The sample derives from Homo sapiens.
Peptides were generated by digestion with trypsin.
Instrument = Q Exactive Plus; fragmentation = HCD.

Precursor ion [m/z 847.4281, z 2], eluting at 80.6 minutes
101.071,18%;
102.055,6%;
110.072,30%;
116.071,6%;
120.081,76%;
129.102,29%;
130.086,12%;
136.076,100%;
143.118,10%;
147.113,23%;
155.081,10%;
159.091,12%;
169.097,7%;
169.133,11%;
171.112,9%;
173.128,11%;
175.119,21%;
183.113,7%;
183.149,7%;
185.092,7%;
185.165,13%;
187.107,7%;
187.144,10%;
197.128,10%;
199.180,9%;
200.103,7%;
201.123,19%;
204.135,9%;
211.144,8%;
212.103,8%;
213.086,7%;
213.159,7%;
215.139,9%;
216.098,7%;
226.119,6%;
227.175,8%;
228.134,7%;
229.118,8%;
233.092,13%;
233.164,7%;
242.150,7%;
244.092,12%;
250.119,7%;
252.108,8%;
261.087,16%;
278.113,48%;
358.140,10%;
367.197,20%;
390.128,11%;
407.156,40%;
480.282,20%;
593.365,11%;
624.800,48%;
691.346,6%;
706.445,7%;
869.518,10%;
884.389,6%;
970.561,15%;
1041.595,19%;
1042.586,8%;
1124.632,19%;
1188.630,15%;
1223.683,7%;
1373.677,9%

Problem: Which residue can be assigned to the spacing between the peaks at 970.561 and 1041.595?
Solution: Difference 71.034, in line with alanine (A) (residue mass 71.037).

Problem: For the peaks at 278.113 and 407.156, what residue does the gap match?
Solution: Here the gap is 129.043, a match for glutamate (E) with its residue mass of 129.043.

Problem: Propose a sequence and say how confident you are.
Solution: YNEVM(+15.99)ATYLLLGYK, probability 99%

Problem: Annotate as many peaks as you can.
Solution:
136.076: imm(Y)
278.113: b2
407.156: b3
129.102: y1-H2O
147.113: y1
480.282: y4
367.197: y3
1124.632: y10-CH4SO
1041.595: y9
261.087: b2-NH3
970.561: y8
1188.630: y10
130.086: y1-NH3
593.365: y5
390.128: b3-NH3
869.518: y7
706.445: y6
250.119: a2
102.055: imm(E)

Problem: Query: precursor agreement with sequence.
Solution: The m/z should be 847.4289 in theory, so the error is -1.0 ppm.